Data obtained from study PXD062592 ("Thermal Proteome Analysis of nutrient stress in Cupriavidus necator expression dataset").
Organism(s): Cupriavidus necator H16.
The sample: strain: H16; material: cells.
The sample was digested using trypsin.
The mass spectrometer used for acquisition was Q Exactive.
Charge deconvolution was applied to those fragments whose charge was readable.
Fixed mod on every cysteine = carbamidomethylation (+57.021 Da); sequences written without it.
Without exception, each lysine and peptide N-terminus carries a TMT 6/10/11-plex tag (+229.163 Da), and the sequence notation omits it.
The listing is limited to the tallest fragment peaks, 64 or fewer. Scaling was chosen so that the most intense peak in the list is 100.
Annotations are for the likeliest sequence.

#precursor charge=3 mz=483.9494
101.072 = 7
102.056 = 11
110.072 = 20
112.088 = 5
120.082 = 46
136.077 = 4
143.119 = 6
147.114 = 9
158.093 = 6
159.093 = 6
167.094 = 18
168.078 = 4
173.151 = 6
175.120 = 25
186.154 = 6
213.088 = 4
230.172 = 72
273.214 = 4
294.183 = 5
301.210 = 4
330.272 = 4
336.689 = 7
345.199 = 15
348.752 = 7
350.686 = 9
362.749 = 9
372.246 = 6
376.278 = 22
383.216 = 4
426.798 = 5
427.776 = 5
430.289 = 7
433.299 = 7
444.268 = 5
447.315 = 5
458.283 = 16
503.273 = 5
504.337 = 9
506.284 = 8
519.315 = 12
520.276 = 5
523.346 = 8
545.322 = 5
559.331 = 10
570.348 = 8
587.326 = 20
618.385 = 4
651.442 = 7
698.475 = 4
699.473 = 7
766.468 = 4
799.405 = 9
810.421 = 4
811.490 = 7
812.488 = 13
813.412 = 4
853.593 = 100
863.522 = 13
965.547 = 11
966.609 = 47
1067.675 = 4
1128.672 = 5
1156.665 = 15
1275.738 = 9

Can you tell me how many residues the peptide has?
Peptide length = 11 residues.

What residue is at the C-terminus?
Arginine (R)

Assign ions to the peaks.
y1 (175.120), y3 (383.216), y4 (520.276), b1 (301.210), b2 (372.246), b3 (519.315), b4 (618.385), b10 (1275.738), y1-NH3 (158.093), a1 (273.214), imm. Q (101.072), imm. H (110.072), imm. R-NH3 (112.088), imm. F (120.082), tag ion (230.172)

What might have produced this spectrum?
* AAFVQALHHAR, probability 0.98